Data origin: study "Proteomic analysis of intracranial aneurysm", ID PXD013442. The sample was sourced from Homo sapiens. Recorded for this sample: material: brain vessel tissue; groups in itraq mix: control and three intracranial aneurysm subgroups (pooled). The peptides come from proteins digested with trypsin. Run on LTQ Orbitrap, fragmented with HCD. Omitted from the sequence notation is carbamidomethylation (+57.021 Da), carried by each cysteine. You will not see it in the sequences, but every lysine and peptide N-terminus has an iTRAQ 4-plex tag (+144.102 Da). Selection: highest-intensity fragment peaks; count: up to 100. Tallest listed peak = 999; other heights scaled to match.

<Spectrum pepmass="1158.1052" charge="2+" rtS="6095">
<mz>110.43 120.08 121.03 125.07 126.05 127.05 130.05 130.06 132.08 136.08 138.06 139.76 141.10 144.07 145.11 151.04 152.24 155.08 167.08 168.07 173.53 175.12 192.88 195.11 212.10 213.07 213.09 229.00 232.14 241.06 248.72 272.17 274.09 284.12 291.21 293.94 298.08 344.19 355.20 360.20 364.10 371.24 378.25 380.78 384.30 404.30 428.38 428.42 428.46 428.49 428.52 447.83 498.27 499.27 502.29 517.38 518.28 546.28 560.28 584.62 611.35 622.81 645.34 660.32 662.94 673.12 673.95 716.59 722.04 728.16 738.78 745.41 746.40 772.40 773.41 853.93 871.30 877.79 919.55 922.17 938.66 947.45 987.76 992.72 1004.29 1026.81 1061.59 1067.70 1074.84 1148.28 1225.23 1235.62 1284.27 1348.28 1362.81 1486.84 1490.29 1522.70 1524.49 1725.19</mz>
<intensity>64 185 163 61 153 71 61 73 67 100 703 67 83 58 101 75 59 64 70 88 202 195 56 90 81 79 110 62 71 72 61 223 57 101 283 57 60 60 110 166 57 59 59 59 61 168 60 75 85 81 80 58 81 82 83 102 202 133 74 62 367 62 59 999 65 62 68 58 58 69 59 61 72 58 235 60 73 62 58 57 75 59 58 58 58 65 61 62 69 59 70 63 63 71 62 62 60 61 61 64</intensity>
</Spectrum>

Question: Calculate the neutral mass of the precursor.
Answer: 2314.196 Da, the result of (m/z minus 1.00728) times 2.

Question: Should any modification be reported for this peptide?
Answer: No, none.

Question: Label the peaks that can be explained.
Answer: 175.12: y1 +R; 272.17: y2 +P; 498.27: y4 +PE; 611.35: y5 +L; 232.14: b1 +S; 360.20: b3 +AG; 546.28: b4 +W; 660.32: b5 +N; 773.41: b6 +I; 518.28: a4; 745.41: a6; 136.08: imm(Y); 145.11: whole tag

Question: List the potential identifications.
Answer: SAGWNIPIGLLYCDLPEPR
Confidence in the match: very high

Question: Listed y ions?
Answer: y1, y2, y4 and y5.

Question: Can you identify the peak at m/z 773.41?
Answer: The ion b6 accounts for m/z 773.41: the first 6 residues (SAGWNI), charge 1+.

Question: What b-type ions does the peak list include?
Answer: b1, b3, b4, b5 and b6.

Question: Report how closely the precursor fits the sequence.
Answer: The theoretical m/z is 1158.1024, which gives an error of +2.4 ppm.